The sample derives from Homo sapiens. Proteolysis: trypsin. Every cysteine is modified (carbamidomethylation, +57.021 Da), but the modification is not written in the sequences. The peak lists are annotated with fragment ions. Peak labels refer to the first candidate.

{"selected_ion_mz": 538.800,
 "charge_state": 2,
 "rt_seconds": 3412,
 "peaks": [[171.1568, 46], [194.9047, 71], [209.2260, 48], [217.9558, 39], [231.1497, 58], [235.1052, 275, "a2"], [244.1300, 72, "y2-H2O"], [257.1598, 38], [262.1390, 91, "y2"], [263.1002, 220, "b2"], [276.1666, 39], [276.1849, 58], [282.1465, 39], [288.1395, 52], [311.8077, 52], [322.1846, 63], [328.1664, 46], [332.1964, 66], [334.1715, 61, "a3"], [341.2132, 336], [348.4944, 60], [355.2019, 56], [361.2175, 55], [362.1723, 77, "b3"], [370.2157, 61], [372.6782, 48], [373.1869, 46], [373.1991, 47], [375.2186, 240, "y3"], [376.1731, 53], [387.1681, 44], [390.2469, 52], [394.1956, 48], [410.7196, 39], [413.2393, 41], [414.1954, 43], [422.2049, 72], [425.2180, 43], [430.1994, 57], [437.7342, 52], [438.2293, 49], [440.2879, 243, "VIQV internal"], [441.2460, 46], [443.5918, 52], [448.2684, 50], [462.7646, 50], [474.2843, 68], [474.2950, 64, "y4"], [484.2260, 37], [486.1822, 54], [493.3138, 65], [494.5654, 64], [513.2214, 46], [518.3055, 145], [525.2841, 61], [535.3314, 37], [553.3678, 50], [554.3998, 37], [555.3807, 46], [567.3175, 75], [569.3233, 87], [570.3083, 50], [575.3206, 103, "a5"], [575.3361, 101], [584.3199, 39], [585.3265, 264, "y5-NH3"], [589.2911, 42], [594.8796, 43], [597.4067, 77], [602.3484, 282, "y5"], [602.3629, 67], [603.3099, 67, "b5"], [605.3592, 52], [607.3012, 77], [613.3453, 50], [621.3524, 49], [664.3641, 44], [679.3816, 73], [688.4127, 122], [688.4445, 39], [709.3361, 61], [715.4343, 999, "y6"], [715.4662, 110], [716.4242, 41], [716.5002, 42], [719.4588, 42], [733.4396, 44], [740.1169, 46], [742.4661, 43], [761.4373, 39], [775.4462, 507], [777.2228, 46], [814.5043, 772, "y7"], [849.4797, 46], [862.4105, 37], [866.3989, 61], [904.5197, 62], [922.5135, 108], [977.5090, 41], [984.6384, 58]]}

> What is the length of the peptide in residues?
The peptide is 9 residues long.

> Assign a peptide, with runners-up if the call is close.
DFVIQVLDK 0.99